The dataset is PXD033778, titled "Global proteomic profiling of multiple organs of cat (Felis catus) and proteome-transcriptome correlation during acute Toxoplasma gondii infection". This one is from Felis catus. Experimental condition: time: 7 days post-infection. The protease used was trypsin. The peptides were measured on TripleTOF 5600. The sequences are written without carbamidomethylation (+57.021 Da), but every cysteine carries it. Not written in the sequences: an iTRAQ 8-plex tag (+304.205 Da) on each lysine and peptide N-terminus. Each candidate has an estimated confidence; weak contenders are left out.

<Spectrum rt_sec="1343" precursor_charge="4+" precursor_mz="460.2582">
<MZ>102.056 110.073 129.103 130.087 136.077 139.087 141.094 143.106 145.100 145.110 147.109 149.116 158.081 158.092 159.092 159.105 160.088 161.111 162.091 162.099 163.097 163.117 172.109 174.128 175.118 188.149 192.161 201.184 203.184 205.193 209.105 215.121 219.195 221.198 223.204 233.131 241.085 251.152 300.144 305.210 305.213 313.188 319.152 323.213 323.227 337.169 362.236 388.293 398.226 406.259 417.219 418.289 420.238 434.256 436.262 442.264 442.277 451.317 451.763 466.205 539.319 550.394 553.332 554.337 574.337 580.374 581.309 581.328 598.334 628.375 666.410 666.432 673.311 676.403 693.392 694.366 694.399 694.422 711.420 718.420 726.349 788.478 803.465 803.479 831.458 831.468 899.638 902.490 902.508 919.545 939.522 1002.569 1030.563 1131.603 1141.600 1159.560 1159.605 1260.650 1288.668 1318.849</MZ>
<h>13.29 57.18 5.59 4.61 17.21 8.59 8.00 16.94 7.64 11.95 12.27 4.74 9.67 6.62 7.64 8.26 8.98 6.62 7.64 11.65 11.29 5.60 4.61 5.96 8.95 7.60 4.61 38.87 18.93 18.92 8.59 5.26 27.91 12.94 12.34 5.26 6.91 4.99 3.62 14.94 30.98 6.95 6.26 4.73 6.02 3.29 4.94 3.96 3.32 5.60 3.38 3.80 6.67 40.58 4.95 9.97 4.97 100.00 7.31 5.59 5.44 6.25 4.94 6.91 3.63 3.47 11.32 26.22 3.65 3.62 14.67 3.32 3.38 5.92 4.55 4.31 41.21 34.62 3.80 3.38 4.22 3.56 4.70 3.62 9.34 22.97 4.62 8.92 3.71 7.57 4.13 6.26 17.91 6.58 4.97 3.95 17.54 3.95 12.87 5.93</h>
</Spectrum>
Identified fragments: 451.317 is y1 +K | 550.394 is y2 +V | 434.256 is b1 +E | 581.328 is b2 +F | 694.399 is b3 +L | 831.468 is b4 +H | 902.508 is b5 +A | 451.763 is b5++ | 1030.563 is b6 +Q | 1159.605 is b7 +E | 1288.668 is b8 +E | 694.366 is b9++ +V | 676.403 is b3-H2O | 1141.600 is b7-H2O | 406.259 is a1 | 553.332 is a2 | 666.410 is a3 | 803.479 is a4 | 1002.569 is a6 | 1260.650 is a8 | 466.205 is HAQE internal | 102.056 is immonium E | 110.073 is immonium H | 305.213 is intact tag
Shortlist:
  EFLHAQEEVK (prob. 90%)
Mods: only the fixed ones | Cleavages seen: 9 of 9 | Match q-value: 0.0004 | Measured neutral mass: 1837.004 Da | Stretches of unproven order: none